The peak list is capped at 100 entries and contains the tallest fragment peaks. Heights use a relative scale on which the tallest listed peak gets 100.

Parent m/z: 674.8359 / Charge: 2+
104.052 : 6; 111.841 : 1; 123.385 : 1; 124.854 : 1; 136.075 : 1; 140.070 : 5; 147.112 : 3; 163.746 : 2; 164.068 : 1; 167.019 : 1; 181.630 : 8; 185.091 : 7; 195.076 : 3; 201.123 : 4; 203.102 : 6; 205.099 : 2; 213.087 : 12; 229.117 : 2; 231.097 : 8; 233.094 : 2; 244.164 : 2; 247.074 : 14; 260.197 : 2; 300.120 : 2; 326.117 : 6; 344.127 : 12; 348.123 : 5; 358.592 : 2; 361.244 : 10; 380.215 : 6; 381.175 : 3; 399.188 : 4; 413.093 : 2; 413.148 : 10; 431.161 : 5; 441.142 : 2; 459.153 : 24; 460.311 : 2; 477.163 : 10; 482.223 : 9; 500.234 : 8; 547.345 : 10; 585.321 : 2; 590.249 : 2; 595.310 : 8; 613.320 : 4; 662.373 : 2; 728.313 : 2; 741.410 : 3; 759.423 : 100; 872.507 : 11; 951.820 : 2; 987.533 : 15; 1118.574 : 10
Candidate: ETMDIPDSVTIK
Confidence: 0.99
Modified residues: none | Monoisotopic mass: 1347.6592 Da | Precursor mass error: -1.4 ppm | Explained intensity: 78% | Backbone bonds with an ion: 10 of 11 | Measured neutral mass: 1347.657 Da | Stretches of unproven order: E1-T2
Fragment assignments: M immonium 104.052, y1 147.112, internal VT 201.123, a2 203.102, internal TM-28 205.099, b2-18 213.087, internal DI 229.117, b2 231.097, internal TM 233.094, internal MD 247.074, y2 260.197, internal PDS 300.120, b3-18 344.127, internal TMD 348.123, y3 361.244, y7^2 380.215, internal PDSV 399.188, b4-18 459.153, y4 460.311, b4 477.163, internal PDSVT 500.234, y5 547.345, b5 590.249, internal PDSVTI 613.320, y6 662.373, y7-18 741.410, y7 759.423, y8 872.507, y9 987.533, y10 1118.574

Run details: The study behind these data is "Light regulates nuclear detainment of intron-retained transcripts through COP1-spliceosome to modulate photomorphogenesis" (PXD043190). Biological source: Arabidopsis thaliana. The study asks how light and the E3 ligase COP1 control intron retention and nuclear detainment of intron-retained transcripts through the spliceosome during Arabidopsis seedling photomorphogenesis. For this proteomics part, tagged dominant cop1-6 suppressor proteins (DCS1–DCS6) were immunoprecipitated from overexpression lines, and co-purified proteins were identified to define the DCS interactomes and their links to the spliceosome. Digest: trypsin. The instrument was Orbitrap Fusion, and the fragmentation method was HCD.